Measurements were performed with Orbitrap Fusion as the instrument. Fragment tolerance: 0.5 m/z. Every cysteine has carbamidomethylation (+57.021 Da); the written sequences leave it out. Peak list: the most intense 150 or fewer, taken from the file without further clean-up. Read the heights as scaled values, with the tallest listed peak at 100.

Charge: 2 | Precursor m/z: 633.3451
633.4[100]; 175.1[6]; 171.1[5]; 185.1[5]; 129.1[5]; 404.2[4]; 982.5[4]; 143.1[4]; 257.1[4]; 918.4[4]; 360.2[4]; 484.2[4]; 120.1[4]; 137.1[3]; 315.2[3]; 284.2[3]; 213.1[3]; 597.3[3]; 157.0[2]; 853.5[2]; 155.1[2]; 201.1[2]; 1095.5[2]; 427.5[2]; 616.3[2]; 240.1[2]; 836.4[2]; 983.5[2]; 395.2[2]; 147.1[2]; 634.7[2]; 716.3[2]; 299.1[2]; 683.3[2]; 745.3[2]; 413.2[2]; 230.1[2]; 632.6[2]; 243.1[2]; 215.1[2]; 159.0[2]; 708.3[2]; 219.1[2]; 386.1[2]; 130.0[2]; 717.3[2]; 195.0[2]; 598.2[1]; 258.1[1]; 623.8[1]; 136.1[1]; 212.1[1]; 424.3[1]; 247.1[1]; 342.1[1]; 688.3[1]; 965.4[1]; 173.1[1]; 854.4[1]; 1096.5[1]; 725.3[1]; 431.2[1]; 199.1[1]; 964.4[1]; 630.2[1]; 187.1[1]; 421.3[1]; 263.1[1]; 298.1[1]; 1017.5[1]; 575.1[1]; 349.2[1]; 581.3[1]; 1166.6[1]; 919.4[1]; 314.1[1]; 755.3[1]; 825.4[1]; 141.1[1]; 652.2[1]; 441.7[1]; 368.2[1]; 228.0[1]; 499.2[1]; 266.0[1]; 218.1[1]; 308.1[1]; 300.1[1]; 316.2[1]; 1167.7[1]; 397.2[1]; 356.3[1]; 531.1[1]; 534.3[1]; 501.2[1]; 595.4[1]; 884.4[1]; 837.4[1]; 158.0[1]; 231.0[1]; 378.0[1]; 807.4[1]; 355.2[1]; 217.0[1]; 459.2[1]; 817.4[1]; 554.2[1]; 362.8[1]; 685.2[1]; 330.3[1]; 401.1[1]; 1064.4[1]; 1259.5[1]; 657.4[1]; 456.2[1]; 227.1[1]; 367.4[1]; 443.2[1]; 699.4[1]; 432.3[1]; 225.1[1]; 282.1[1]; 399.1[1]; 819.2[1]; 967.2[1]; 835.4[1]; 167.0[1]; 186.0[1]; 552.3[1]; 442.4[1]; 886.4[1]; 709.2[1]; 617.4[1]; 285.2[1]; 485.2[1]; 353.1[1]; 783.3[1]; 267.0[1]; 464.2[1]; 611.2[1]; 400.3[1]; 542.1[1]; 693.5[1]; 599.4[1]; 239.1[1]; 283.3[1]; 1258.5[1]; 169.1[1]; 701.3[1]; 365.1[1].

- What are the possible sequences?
  VALEQQLAEEK(+8.01) 99%

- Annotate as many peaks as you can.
  y1 +K(+8.01) at 155.1; y4 +AEE at 484.2; y5 +L at 597.3; y5^2+ at 299.1; y6 +Q at 725.3; y7 +Q at 853.5; y8 +E at 982.5; y9 +L at 1095.5; y10 +A at 1166.6; b2 +VA at 171.1; y1-H2O at 137.1; y6-NH3 at 708.3; b4-H2O at 395.2; a2 at 143.1; y4 isotope at 485.2; y5 isotope at 598.2; y6-NH3 isotope at 709.2; y7 isotope at 854.4; y8 isotope at 983.5; y9 isotope at 1096.5; y10 isotope at 1167.7

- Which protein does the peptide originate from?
  E3 ubiquitin-protein ligase RNF10 (RNF10, Q8N5U6), residues 350 to 360.

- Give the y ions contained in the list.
  y1, y4, y5, y6, y7, y8, y9 and y10.

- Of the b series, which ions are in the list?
  b2.

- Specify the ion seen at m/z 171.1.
  Peak m/z 171.1 -> b2: the first 2 residues (VA), charge 1+.